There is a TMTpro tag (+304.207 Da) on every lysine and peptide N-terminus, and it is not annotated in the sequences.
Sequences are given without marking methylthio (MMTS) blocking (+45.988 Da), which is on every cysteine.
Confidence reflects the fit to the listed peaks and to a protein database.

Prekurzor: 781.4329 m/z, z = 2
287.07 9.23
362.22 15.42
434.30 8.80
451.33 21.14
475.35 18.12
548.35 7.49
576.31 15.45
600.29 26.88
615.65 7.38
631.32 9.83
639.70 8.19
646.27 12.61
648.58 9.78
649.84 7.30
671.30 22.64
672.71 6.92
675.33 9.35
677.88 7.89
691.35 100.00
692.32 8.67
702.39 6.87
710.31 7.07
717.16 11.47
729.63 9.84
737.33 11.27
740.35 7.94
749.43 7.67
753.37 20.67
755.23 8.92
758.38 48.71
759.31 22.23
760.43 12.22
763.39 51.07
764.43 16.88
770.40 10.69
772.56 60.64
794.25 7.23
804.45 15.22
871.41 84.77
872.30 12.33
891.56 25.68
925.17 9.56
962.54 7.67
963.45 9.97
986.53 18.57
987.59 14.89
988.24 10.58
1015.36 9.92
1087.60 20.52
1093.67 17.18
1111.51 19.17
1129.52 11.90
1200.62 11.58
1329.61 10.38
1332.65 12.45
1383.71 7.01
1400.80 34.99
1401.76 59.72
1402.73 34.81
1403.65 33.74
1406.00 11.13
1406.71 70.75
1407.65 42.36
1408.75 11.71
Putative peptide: GLTDLSACK (prob. 99%)
Modifications: only the fixed ones
Chemical formula: C54[13C]14H118N12[15N]4O20S2
Calculated mass: 1560.8501 Da
Intensity explained: 48%
Bonds covered: 8 of 8
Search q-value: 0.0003
From protein: Nucleolar protein 56 (NOP56, O00567)
Taxon: Homo sapiens
Neutral mass: 1560.851 Da
Residues whose order the peaks leave open: none
Fragment assignments: 451.33 y1, 600.29 y2, 671.30 y3, 758.38 y4, 871.41 y5, 986.53 y6, 1087.60 y7, 1200.62 y8, 362.22 b1, 475.35 b2, 576.31 b3, 691.35 b4, 804.45 b5, 891.56 b6, 962.54 b7, 1111.51 b8, 434.30 y1-NH3, 740.35 y4-H2O, 548.35 a3, 772.56 precursor-H2O^2, 692.32 b4+i, 759.31 y4+i, 872.30 y5+i, 987.59 y6+i

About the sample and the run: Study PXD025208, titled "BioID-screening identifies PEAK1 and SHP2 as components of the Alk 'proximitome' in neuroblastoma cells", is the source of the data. Species of origin: Homo sapiens. Conditions of this sample: strain: neuroblastoma cell line expressing inducible ALK-BirA*; material: cells; extract: streptavidin pull-down of biotinylated proteins. The digesting enzyme was trypsin. Acquisition details: instrument Orbitrap Fusion Lumos, fragmentation CID. MS2 resolution: low (0.5 m/z tolerance).